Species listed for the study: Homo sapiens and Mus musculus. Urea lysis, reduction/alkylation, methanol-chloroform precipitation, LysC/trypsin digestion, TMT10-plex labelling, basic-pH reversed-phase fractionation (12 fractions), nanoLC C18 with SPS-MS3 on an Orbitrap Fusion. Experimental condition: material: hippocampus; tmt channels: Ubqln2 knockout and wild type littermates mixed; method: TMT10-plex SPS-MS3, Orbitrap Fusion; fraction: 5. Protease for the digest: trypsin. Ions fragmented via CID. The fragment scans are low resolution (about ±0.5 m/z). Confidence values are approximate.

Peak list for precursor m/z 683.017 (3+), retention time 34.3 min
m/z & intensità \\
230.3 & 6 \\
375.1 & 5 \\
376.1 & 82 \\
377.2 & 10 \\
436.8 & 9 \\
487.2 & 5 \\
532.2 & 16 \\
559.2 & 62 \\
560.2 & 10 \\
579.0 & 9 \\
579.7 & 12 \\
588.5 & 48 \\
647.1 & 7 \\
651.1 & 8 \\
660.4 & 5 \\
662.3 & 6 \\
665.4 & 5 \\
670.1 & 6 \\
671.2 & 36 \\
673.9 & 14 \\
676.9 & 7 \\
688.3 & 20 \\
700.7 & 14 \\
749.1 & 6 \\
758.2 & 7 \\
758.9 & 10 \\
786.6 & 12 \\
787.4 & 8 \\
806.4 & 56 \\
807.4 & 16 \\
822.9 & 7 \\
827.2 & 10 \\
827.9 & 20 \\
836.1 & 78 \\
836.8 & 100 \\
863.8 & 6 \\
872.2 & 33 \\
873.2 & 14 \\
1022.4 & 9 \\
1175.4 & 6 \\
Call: (tmt)-EQSNPSPSQDTDGVK(tmt) [high, 99%]
Mods: a TMT 6/10/11-plex tag on the N-terminus and a TMT 6/10/11-plex tag on K15
Elemental formula: C79[13C]8H141N21[15N]2O33
Calculated monoisotopic mass: 2046.0271 Da
Explained intensity: 57%
Cleavages seen: 7 of 14
Protein's organism: Mus musculus
Order taken from the database: E1-Q2, S3-N4, P5-S6, P7-T11
Assignments: 376.1 (y1), 532.2 (y3), 647.1 (y4), 1175.4 (y9), 588.5 (y9(2+)), 487.2 (b2), 688.3 (b4), 872.2 (b6), 436.8 (b6(2+)), 700.7 (b11(2+)), 758.2 (b12(2+)), 786.6 (b13(2+)), 836.8 (b14(2+)), 670.1 (b4-H2O), 749.1 (b12-H2O(2+)), 827.2 (b14-H2O(2+)), 579.7 (y9-NH3(2+) or y9-H2O(2+)), 671.2 (b4-NH3 or y11-H2O(2+)), 676.9 (prec-H2O(3+)), 377.2 (y1+i), 873.2 (b6+i)